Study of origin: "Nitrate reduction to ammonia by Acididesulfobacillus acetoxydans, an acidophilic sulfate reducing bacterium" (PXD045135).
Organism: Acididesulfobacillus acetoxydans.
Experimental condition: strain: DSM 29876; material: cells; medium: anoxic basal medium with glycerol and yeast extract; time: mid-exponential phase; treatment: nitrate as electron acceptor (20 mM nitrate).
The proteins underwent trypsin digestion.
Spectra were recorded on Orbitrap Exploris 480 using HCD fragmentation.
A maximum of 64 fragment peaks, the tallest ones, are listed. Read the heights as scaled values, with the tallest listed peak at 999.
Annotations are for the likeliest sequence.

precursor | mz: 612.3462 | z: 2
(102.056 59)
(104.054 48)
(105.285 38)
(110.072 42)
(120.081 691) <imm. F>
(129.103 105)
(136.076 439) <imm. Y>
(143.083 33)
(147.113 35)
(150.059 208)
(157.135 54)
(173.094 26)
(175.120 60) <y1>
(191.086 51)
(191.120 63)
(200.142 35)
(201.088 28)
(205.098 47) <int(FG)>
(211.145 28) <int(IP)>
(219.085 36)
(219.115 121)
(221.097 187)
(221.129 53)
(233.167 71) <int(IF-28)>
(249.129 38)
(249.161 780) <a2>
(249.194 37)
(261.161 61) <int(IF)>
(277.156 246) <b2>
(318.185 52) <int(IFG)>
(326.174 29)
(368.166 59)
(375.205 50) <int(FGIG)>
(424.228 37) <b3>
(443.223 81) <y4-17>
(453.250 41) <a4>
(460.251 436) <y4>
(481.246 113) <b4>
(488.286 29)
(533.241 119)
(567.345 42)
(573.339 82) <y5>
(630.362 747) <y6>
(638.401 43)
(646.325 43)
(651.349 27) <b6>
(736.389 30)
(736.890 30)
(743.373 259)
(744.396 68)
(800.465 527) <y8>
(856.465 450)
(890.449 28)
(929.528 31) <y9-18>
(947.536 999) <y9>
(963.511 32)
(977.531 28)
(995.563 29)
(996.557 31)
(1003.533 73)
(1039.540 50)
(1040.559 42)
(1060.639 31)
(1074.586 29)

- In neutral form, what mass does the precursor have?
  Neutral mass: 1222.678 Da; formula: (m/z − 1.00728) × 2.

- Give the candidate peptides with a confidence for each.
  YIFGIGIPTSR
Posterior probability: 99%

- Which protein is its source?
  Small ribosomal subunit protein uS13 (rpsM, A0A8S0Y203), residues 13 to 23.